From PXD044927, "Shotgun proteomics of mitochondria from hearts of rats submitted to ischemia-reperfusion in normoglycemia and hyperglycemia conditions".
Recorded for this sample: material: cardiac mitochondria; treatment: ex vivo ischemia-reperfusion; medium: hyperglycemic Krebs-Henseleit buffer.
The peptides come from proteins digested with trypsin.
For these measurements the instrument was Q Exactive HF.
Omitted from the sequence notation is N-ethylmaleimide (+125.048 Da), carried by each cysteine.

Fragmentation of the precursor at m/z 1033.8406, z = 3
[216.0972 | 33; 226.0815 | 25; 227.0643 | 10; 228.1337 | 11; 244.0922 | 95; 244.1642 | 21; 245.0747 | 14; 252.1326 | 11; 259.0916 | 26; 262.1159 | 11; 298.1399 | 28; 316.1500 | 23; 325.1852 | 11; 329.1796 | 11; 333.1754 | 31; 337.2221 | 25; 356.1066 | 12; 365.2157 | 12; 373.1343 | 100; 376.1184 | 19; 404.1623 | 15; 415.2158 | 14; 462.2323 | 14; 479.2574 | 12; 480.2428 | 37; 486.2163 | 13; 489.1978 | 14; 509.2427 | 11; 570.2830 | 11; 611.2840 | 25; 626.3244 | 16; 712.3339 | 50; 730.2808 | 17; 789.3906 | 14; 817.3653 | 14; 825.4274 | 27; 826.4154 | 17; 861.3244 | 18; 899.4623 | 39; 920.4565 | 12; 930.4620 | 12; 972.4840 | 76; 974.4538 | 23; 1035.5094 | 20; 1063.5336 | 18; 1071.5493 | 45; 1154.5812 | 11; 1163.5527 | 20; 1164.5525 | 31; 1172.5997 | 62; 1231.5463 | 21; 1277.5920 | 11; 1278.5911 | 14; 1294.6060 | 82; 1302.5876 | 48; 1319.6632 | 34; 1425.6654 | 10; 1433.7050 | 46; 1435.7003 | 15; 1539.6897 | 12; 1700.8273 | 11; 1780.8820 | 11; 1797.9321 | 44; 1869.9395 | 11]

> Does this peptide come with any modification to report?
None to report.

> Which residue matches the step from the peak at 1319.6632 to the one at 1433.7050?
Gap of 114.0418 observed, consistent with residue mass 114.0429 for asparagine (N).

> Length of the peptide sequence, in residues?
Its length is 27 residues.

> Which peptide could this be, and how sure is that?
NEEIDEMIKEAPGPINFTVFLTMFGEK (secure)

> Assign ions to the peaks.
373.1343 is b3, 244.0922 is b2, 972.4840 is y8, 1172.5997 is y10, 712.3339 is y6, 1302.5876 is b11, 1433.7050 is y12, 1071.5493 is y9, 1797.9321 is y16, 899.4623 is y16++, 480.2428 is y4, 1319.6632 is y11, 216.0972 is a2, 333.1754 is y3, 298.1399 is int EAP, 259.0916 is int EE, 611.2840 is y5, 226.0815 is b2-H2O, 316.1500 is y3-NH3, 1231.5463 is b10, 376.1184 is int DEM, 861.3244 is b7, 730.2808 is b6, 626.3244 is int PGPINF, 245.0747 is int DE, 462.2323 is y4-H2O, 489.1978 is int IDEM, 486.2163 is b4, 365.2157 is int PGPI, 479.2574 is int PGPIN, 356.1066 is b3-NH3, 228.1337 is int IN, 252.1326 is int PGP, 325.1852 is int PIN, 329.1796 is int KEA, 262.1159 is int NF, 1154.5812 is y10-H2O, 1780.8820 is y16-NH3, 227.0643 is b2-NH3
Probably mixed in: DSIVLNFNPFMAFNPDPK, charge 2, m/z 1033.51; its peaks: 244.1642 is y2, 415.2158 is b4, 570.2830 is y5, 1163.5527 is y10, 1277.5920 is y11